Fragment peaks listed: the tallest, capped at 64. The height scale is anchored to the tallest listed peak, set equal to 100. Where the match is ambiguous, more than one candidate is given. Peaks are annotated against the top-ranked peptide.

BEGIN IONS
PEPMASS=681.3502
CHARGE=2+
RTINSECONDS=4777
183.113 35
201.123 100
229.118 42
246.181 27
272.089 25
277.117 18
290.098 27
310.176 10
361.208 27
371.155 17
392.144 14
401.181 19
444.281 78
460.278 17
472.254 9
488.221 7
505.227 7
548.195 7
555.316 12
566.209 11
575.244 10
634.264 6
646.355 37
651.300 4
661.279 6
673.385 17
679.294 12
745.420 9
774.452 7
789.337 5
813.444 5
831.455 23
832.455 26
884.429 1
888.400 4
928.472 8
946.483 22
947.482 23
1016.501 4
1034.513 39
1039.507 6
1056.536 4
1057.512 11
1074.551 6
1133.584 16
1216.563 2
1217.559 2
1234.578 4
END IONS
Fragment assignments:
y2 +VK	246.181
y3 +D	361.208
y4 +V	460.278
y5 +W	646.355
y6 +V	745.420
y7 +S	832.455
y8 +D	947.482
y9 +S	1034.513
y10 +V	1133.584
b2 +EV	229.118
y9-H2O	1016.501
b3-H2O	310.176
a2	201.123
int. SDS-H2O	272.089
int. SDS	290.098
int. WVD	401.181
int. SVWV	472.254
Peptide call: EVVSDSVWVDVK (almost certain, 99%)
PTMs: none
Formula: C61H96N14O21
Error: -1.2 ppm
Share of listed intensity explained: 55%
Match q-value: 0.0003
Species: Salmo salar
Order not shown by the fragments: E1-V2, V11-K12

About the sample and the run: The sample was obtained from Salmo salar. Protease used: trypsin. What were the spectra measured on? Q Exactive.